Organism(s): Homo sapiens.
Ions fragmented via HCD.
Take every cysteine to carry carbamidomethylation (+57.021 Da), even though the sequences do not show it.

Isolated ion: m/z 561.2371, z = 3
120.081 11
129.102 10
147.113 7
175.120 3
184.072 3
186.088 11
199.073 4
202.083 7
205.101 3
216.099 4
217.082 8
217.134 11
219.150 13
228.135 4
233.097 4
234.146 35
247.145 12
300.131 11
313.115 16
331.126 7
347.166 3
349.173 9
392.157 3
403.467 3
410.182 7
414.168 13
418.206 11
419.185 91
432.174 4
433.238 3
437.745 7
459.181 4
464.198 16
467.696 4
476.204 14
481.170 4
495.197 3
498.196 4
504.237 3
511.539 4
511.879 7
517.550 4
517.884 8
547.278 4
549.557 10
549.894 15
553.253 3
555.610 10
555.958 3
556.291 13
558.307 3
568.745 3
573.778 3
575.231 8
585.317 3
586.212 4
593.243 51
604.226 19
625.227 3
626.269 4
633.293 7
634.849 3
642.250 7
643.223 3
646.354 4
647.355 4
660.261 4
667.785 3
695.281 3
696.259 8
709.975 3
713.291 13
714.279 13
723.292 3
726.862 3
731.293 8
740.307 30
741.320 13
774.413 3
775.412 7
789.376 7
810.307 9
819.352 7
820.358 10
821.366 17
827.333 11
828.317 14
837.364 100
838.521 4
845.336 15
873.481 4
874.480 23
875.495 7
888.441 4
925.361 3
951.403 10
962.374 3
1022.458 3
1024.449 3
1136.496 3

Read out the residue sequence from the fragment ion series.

Neutral precursor mass: 1680.689 Da, from m/z 561.2371 at charge 3+.

From the C-terminus, the y series, with water plus one proton (19.018) as its origin:
y1 147.113: +128.095 = K
y2 234.146: +87.033 = S
y3 349.173: +115.027 = D
y4 464.198: +115.025 = D
y5 593.243: +129.045 = E
y6 740.307: +147.064 = F
y7 837.364: +97.057 = P
y8 951.403: +114.039 = N
y9 1022.458: +71.055 = A
y? 1136.496: +114.038 = tentatively N, or G + G
MH+ - last y ion: 545.20 = a gap of unknown composition

b-ion ladder, read starting at the N-terminus, from a single proton (1.007):
b? 202.083: +201.076 = possibly N + S (order not shown)
b? 331.126: +129.043 = E
b? 432.174: +101.048 = T
b? 660.261: +228.087 = possibly M + P, or N + N (order not shown)
b? 731.293: +71.032 = A
b? 845.336: +114.043 = N

The complement of y 1136.496 lies 114.03 from b 432.174: N

Sequence with mass gaps: <gap 201.076>ETN<gap 114.038>ANPFEDDSK.

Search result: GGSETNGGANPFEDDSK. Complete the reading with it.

The gap of 201.076 is GGS, calculated 201.075.
The gap of 114.038 is GG, calculated 114.043.
The peptide's calculated mass is 1680.686 Da.

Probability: 0.99
Peak identities: 147.113 [y1], 234.146 [y2], 349.173 [y3], 464.198 [y4], 593.243 [y5], 740.307 [y6], 837.364 [y7], 419.185 [y7^2], 951.403 [y8], 476.204 [y8^2], 1022.458 [y9], 1136.496 [y11], 568.745 [y11^2], 202.083 [b3], 331.126 [b4], 432.174 [b5], 660.261 [b8], 731.293 [b9], 845.336 [b10], 129.102 [y1-H2O], 575.231 [y5-H2O], 723.292 [y6-NH3], 819.352 [y7-H2O], 410.182 [y7-H2O^2], 467.696 [y8-NH3^2], 667.785 [y13-NH3^2], 184.072 [b3-H2O], 313.115 [b4-H2O], 414.168 [b5-H2O], 586.212 [b7-NH3], 642.250 [b8-H2O], 713.291 [b9-H2O], 714.279 [b9-NH3], 827.333 [b10-H2O], 828.317 [b10-NH3], 925.361 [b11-NH3], 186.088 [internal AN], 199.073 [internal SE-H2O], 216.099 [internal TN], 217.082 [internal SE], 300.131 [internal NGGA], 604.226 [internal PFEDD], 120.081 [imm(F)]